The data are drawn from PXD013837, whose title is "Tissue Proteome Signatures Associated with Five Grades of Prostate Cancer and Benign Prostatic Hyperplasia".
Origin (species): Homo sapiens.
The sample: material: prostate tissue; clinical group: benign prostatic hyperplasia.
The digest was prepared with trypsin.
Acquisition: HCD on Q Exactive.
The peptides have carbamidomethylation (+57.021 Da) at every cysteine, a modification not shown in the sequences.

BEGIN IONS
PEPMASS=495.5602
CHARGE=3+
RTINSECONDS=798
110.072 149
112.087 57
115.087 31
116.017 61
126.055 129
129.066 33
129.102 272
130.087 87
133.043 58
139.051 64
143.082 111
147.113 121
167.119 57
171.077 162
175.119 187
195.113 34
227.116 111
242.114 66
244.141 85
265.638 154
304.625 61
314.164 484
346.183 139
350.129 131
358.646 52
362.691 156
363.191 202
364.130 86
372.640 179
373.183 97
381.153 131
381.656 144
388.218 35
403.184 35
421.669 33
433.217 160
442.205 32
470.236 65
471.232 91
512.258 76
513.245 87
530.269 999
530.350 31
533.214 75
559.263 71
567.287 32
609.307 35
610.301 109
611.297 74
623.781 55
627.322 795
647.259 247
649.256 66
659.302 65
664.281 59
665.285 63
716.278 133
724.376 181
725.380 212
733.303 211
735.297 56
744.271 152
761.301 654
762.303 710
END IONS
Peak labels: 112.087 is immonium R-17; 133.043 is immonium C(cam); 167.119 is PP-28 internal; 175.119 is y1; 195.113 is PP internal; 227.116 is b2-17; 242.114 is PSG internal; 244.141 is b2; 265.638 is y6^2; 314.164 is y7^2; 346.183 is y4; 362.691 is y8^2; 372.640 is b6-17^2; 373.183 is b3; 381.153 is b6^2; 433.217 is y5; 512.258 is y6-18; 513.245 is y6-17; 530.269 is y6; 533.214 is b4; 609.307 is y7-18; 610.301 is y7-17; 627.322 is y7; 647.259 is b5; 724.376 is y8; 733.303 is a6; 744.271 is b6-17; 761.301 is b6
Peptide candidates:
- SRECNNPPPSGGGR | 99%
Mods: only the fixed ones
Elemental formula: C57H93N23O22S
Theoretical neutral mass: 1483.6586 Da
Precursor mass error: +0.1 ppm
Protein: Complement component C7 (C7, P10643)
Location: 520-533
Taxon: Homo sapiens
Neutral mass: 1483.659 Da